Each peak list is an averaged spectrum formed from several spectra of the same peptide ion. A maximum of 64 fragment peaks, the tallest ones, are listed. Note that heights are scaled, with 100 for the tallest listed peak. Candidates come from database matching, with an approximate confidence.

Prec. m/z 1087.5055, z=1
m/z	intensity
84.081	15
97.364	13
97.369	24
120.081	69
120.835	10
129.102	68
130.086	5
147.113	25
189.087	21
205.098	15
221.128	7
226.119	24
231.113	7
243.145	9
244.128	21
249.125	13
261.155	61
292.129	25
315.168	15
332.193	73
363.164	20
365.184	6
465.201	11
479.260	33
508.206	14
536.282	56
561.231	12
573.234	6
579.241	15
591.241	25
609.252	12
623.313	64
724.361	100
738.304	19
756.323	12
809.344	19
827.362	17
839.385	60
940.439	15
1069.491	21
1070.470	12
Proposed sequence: FTN[Deamidated]TSGFANK (prob. 0.99)
Formula: C48H70N12O17; Calculated mass: 1086.4982 Da; Explained intensity: 84%; Cleavages seen: 9 of 9; Source protein: Outer membrane porin F (ompF, P02931); Location: 266-275; Taxon: Escherichia coli
Assigned peaks: 724.36 -> y7; 332.19 -> y3; 120.08 -> immonium F; 129.10 -> y1-18; 623.31 -> y6; 261.16 -> y2; 839.39 -> y8; 536.28 -> y5; 479.26 -> y4; 147.11 -> y1; 591.24 -> b6-18; 292.13 -> SGF internal; 1069.49 -> precursor-18; 189.09 -> TS internal; 363.16 -> SGFA internal; 809.34 -> b8-18; 738.30 -> b7-18; 827.36 -> b8; 84.08 -> immonium K-17; 940.44 -> y9; 205.10 -> GF internal; 249.13 -> b2; 609.25 -> b6; 1070.47 -> precursor-17; 756.32 -> b7; 465.20 -> b4; 243.15 -> y2-18; 221.13 -> a2

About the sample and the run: This sample is of Escherichia coli origin. Fragmentation was carried out by HCD.